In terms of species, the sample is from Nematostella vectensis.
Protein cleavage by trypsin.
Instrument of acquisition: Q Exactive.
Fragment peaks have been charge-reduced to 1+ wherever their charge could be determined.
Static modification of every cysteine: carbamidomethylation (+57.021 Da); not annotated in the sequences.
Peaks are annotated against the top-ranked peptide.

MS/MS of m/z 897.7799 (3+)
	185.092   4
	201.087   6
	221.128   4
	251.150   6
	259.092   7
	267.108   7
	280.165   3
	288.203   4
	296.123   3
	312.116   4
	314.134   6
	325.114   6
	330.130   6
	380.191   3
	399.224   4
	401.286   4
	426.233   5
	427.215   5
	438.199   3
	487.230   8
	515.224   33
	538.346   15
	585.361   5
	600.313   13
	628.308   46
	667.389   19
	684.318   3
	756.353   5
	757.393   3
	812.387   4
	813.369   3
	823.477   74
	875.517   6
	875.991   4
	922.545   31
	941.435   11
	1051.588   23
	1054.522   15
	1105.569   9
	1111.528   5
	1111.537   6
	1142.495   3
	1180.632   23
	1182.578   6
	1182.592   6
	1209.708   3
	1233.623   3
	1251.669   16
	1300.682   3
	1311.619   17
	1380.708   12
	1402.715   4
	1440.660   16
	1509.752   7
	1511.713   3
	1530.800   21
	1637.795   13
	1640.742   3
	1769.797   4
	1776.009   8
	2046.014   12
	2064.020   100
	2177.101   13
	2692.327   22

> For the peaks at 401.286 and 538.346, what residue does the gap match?
The observed gap, 137.060, agrees with the residue mass of histidine (H), 137.059.

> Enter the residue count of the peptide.
Residues: 24.

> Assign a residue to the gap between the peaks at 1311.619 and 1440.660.
The gap amounts to 129.041; the matching residue is glutamate (E) at residue mass 129.043.

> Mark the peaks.
y2: 288.203
y3: 401.286
y4: 538.346
y5: 667.389
y7: 823.477
y8: 922.545
y9: 1051.588
y10: 1180.632
y11: 1251.669
y12: 1380.708
y13: 1509.752
y19: 2064.020
y20: 2177.101
b4: 515.224
b5: 628.308
b7: 812.387
b8: 941.435
b9: 1054.522
b10: 1111.537
b11: 1182.578
b12: 1311.619
b13: 1440.660
b14^2: 756.353
b15: 1640.742
b16: 1769.797
y19-18: 2046.014
a2: 221.128
a4: 487.230
a5: 600.313
PS internal: 185.092
AE internal: 201.087
HI internal: 251.150
EE internal: 259.092
EH internal: 267.108
PSE-18 internal: 296.123
PSE internal: 314.134
AEE internal: 330.130
EHI internal: 380.191
IPSE internal: 427.215

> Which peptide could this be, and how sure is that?
TFEHIPSEIGAEEAEEVGVEHLLR (0.99)

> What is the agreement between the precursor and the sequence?
The calculated value is m/z 897.7802, and the resulting error is -0.3 ppm.